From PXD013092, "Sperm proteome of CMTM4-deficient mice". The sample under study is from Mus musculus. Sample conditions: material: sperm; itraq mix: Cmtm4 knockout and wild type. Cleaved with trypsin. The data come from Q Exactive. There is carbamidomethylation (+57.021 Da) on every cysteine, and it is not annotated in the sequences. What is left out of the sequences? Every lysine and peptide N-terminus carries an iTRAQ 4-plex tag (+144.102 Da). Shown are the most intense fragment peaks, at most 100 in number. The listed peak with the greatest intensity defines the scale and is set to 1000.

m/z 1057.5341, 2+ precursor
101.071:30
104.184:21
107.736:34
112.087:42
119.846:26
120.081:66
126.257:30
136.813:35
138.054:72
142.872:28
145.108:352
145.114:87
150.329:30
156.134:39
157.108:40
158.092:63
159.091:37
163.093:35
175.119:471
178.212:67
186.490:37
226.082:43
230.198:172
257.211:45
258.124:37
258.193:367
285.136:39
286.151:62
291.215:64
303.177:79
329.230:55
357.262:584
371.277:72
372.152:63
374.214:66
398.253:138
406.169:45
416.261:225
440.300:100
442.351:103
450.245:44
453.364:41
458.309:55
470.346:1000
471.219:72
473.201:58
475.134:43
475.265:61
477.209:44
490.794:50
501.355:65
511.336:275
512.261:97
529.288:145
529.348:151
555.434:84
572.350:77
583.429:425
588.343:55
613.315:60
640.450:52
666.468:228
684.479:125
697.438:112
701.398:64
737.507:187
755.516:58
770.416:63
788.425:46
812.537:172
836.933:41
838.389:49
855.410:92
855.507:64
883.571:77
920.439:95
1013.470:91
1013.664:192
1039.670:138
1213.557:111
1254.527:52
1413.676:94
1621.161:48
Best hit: ILSNESLTQENQYFQR
Match confidence: near certain, 99%
Modifications: only the fixed ones
Chemical formula: C89[13C]3H144N25[15N]O31
Theoretical neutral mass: 2113.0562 Da
Precursor mass error: -1.2 ppm
Cleavages seen: 11 of 15
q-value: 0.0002
Organism: Mus musculus
Precursor neutral mass: 2113.054 Da
Assignments: y1 = 175.12, y2 = 303.18, y3 = 450.25, y6 = 855.41, y9 = 1213.56, y11 = 1413.68, b1 = 258.19, b2 = 371.28, b3 = 458.31, b4 = 572.35, b5 = 701.40, b6 = 788.43, y1-18 = 157.11, y1-17 = 158.09, y2-17 = 286.15, y6-17 = 838.39, b3-18 = 440.30, b6-18 = 770.42, a1 = 230.20, internal-QEN = 372.15, internal-NQY = 406.17, internal-TQEN = 473.20, immonium Q = 101.07, immonium R-17 = 112.09, immonium F = 120.08, cleaved tag = 145.11